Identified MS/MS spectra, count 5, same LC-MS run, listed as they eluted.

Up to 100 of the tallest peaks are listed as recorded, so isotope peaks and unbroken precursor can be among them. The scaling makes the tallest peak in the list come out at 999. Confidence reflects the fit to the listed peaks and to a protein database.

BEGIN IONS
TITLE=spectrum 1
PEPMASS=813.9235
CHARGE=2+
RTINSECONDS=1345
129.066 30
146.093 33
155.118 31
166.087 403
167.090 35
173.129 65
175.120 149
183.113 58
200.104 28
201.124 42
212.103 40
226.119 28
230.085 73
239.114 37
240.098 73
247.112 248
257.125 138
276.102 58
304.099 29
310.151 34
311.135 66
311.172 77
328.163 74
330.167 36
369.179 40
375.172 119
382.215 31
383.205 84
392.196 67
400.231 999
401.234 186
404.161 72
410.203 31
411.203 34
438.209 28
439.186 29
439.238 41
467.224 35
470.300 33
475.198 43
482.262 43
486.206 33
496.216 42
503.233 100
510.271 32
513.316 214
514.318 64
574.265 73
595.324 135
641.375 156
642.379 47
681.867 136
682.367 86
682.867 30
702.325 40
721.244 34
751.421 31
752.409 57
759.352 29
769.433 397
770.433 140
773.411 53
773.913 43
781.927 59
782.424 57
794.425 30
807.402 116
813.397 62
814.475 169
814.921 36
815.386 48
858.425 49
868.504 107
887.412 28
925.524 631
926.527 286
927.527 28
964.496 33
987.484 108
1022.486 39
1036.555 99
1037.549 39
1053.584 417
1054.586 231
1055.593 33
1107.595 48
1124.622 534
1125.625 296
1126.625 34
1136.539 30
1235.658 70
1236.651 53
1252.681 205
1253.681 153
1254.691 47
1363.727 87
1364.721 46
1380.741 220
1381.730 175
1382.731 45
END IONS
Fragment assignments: 175.120: y1; 183.113: b2-CH4SO; 200.104: internal QA; 226.119: internal PQ; 247.112: b2; 257.125: internal QQ; 276.102: internal M[Oxidation]Q; 311.172: b3-CH4SO; 328.163: internal QQA; 375.172: b3; 383.205: y3-NH3; 400.231: y3; 401.234: y3 13C; 404.161: internal M[Oxidation]QQ; 475.198: internal M[Oxidation]QQA; 486.206: b4-NH3; 503.233: b4; 510.271: b5-CH4SO; 513.316: y4; 514.318: y4 13C; 574.265: b5; 641.375: y5; 642.379: y5 13C; 702.325: b6; 752.409: y6-NH3; 759.352: b7; 769.433: y6; 770.433: y6 13C; 781.927: precursor-CH4SO 2+; 782.424: precursor-CH4SO 2+ 13C; 858.425: b8; 868.504: y7; 925.524: y8; 926.527: y8 13C; 927.527: y8 13C2; 1036.555: y9-NH3; 1037.549: y9-NH3 13C; 1053.584: y9; 1054.586: y9 13C; 1055.593: y9 13C2; 1107.595: y10-NH3; 1124.622: y10; 1125.625: y10 13C; 1126.625: y10 13C2; 1235.658: y11-NH3; 1252.681: y11; 1253.681: y11 13C; 1254.691: y11 13C2; 1380.741: y12
Candidate peptides: {"VM[Oxidation]QQAQGVQQLPQR": "99%"}
Theoretical neutral mass: 1625.8308 Da
Error: +1.0 ppm
Order not shown by the fragments: V1-M2, P12-Q13

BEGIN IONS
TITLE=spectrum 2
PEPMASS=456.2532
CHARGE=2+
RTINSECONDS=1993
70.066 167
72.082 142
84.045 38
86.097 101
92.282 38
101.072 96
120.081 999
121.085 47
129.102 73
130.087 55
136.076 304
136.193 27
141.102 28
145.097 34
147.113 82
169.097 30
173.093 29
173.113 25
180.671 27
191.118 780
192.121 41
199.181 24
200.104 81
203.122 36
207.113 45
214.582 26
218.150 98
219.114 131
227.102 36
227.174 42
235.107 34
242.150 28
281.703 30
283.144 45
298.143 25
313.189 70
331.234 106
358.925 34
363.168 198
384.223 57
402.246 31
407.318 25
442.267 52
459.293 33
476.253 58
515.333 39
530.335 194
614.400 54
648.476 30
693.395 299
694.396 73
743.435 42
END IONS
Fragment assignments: 84.045: imm(Q-NH3); 86.097: imm(L/I); 101.072: imm(Q); 120.081: imm(F); 121.085: imm(F) 13C; 129.102: y1-H2O; 130.087: y1-NH3; 136.076: imm(Y); 147.113: y1; 191.118: a2; 192.121: a2 13C; 200.104: internal AQ; 207.113: internal YA-CO; 218.150: y2; 219.114: b2; 235.107: internal YA; 242.150: internal QL; 313.189: internal AQL; 331.234: y3; 363.168: internal YAQ; 384.223: internal AQLA; 442.267: y4-NH3; 459.293: y4; 476.253: internal YAQL; 530.335: y5; 693.395: y6; 694.396: y6 13C
Candidate peptides: {"AFYAQLAK": "99%"}
Theoretical neutral mass: 910.4913 Da
Error: +0.7 ppm
Order not shown by the fragments: A1-F2

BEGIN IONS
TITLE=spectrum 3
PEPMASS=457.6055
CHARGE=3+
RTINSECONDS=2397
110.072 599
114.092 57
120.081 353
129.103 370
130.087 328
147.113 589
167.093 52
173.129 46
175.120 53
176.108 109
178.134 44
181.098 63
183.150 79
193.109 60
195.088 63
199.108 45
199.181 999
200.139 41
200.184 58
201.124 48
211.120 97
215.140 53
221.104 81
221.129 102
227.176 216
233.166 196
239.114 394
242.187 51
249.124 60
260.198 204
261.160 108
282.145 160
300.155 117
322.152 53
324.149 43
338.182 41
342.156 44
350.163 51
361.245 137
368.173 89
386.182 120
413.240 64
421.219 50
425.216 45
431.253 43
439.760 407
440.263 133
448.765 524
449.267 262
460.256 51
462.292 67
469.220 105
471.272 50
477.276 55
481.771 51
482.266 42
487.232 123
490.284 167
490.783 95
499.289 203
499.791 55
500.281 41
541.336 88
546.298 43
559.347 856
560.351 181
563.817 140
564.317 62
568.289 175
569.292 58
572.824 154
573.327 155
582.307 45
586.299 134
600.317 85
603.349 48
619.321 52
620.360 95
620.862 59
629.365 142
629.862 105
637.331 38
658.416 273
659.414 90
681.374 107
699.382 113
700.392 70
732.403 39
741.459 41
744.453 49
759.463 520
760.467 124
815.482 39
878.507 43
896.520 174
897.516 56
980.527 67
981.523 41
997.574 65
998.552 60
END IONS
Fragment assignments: 110.072: imm(H); 120.081: imm(F); 129.103: y1-H2O; 130.087: y1-NH3; 147.113: y1; 173.129: internal TV-CO; 181.098: internal PT-H2O; 199.108: internal PT; 199.181: a2; 200.184: a2 13C; 201.124: internal TV; 211.120: internal TH-CO; 215.140: internal TL; 221.104: internal TH-H2O; 221.129: internal FT-CO; 227.176: b2; 233.166: internal LF-CO; 239.114: internal TH; 242.187: y2-H2O; 249.124: internal FT; 260.198: y2; 261.160: internal LF; 282.145: internal PTT-H2O; 300.155: internal PTT; 338.182: internal HTV; 361.245: y3; 368.173: internal FTH-H2O; 386.182: internal FTH; 413.240: internal PTTL; 439.760: y8-H2O 2+; 440.263: y8-H2O 2+ 13C; 448.765: y8 2+; 449.267: y8 2+ 13C; 462.292: y4; 487.232: internal FTHT; 490.284: y9-H2O 2+; 490.783: y9-H2O 2+ 13C; 499.289: y9 2+; 499.791: y9 2+ 13C; 541.336: y5-H2O; 559.347: y5; 560.351: y5 13C; 563.817: y10-H2O 2+; 564.317: y10-H2O 2+ 13C; 572.824: y10 2+; 573.327: y10 2+ 13C; 620.360: y11-H2O 2+; 620.862: y11-H2O 2+ 13C; 629.365: y11 2+; 629.862: y11 2+ 13C; 658.416: y6; 659.414: y6 13C; 741.459: y7-H2O; 759.463: y7; 760.467: y7 13C; 878.507: y8-H2O; 896.520: y8; 897.516: y8 13C; 997.574: y9
Candidate peptides: {"ILFTHTVPTTLK": "99%"}
Theoretical neutral mass: 1369.7969 Da
Error: -1.7 ppm
Order not shown by the fragments: none

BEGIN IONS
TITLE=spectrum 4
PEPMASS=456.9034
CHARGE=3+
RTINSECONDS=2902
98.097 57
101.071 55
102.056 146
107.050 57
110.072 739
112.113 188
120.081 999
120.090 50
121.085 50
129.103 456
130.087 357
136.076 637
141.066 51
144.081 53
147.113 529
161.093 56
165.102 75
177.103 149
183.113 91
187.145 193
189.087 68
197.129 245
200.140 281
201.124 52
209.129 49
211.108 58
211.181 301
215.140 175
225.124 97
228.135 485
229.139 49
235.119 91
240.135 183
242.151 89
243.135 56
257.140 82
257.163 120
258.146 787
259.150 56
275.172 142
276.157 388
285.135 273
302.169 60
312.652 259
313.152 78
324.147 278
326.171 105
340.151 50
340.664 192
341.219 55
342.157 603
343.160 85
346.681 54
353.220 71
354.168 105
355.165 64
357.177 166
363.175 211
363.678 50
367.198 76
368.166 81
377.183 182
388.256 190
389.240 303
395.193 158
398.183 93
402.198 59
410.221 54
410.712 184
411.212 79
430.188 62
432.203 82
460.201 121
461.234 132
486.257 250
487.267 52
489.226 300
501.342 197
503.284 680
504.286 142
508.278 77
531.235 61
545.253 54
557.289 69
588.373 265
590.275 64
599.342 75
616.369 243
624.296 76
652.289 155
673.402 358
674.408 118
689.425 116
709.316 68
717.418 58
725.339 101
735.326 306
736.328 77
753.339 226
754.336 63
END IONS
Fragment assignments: 102.056: imm(E); 110.072: imm(H); 120.081: imm(F); 121.085: imm(F) 13C; 129.103: y1-H2O; 130.087: y1-NH3; 136.076: imm(Y); 147.113: y1; 177.103: a2; 187.145: internal TL-CO; 197.129: internal TL-H2O; 200.140: internal LN-CO; 215.140: internal TL; 225.124: internal LE-H2O; 228.135: internal LN; 229.139: internal LN 13C; 243.135: internal LE; 257.140: internal FH-CO; 258.146: y2-H2O; 259.150: y2-H2O 13C; 276.157: y2; 285.135: internal FH; 324.147: b3-H2O; 341.219: internal LNL; 342.157: b3; 343.160: b3 13C; 357.177: internal NLE; 368.166: b6-H2O 2+; 389.240: y3; 432.203: internal FHF; 461.234: a4; 486.257: y4-NH3; 489.226: b4; 503.284: y4; 504.286: y4 13C; 599.342: y5-NH3; 616.369: y5; 624.296: a5; 652.289: b5; 717.418: y6; 725.339: a6; 735.326: b6-H2O; 736.328: b6-H2O 13C; 753.339: b6; 754.336: b6 13C
Candidate peptides: {"GFHFYTLNLEK": "99%"}
Theoretical neutral mass: 1367.6874 Da
Error: +0.7 ppm
Order not shown by the fragments: G1-H3

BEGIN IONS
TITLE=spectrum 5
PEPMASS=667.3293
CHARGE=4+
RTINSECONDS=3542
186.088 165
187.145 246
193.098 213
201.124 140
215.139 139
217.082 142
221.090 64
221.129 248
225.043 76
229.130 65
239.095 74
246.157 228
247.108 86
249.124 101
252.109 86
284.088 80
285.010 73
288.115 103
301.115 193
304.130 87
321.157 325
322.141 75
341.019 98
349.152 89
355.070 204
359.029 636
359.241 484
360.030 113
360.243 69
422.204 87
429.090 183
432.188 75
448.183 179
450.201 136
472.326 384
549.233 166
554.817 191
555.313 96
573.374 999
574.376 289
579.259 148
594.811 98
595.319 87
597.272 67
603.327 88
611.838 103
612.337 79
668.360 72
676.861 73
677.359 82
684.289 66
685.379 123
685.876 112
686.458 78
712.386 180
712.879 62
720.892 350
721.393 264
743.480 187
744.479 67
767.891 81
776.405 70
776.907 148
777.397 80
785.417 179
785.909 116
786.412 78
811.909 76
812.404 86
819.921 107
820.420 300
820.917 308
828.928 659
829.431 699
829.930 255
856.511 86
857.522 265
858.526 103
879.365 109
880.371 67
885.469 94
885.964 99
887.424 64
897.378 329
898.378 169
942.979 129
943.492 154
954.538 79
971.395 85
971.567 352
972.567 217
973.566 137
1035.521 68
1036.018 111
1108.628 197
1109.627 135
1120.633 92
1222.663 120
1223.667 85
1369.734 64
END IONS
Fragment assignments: 186.088: b3; 187.145: internal LT-CO; 201.124: internal IS; 215.139: internal LT; 217.082: internal SE; 221.129: internal TF-CO; 229.130: y2-NH3; 246.157: y2; 249.124: internal TF; 252.109: internal NH; 301.115: internal GQD; 304.130: internal GYT-H2O; 321.157: a4; 322.141: internal GYT; 349.152: b4; 359.241: y3; 360.243: y3 13C; 422.204: a5; 432.188: b5-H2O; 448.183: internal FGQD; 450.201: b5; 472.326: y4; 554.817: y10 2+; 573.374: y5; 574.376: y5 13C; 579.259: b6-H2O; 597.272: b6; 603.327: y11-NH3 2+; 611.838: y11 2+; 612.337: y11 2+ 13C; 676.861: y12-NH3 2+; 677.359: y12-NH3 2+ 13C; 685.379: y12 2+; 685.876: y12 2+ 13C; 686.458: y6; 720.892: y13 2+; 721.393: y13 2+ 13C; 743.480: y7; 744.479: y7 13C; 776.405: y14-H2O 2+; 785.417: y14 2+; 819.921: y15-H2O 2+; 820.420: y15-NH3 2+; 820.917: y15-NH3 2+ 13C; 828.928: y15 2+; 829.431: y15 2+ 13C; 829.930: y15 2+ 13C2; 857.522: y8; 858.526: y8 13C; 879.365: b9-H2O; 880.371: b9-H2O 13C; 885.469: y16 2+; 885.964: y16 2+ 13C; 897.378: b9; 898.378: b9 13C; 942.979: y17 2+; 954.538: y9-NH3; 971.567: y9; 972.567: y9 13C; 973.566: y9 13C2; 1035.521: y19 2+; 1036.018: y19 2+ 13C; 1108.628: y10; 1109.627: y10 13C; 1222.663: y11; 1223.667: y11 13C; 1369.734: y12
Candidate peptides: {"GAGYTFGQDISEAFNHNNGLTLIAR": "99%"}
Theoretical neutral mass: 2665.2885 Da
Error: -0.1 ppm
Order not shown by the fragments: G1-G3, G7-Q8, A24-R25

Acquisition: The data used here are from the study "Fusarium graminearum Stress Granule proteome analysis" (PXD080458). Biological source: Fusarium graminearum. The sample: extract: stress granule-enriched fraction. The enzyme used for digestion was trypsin. The data come from Q Exactive.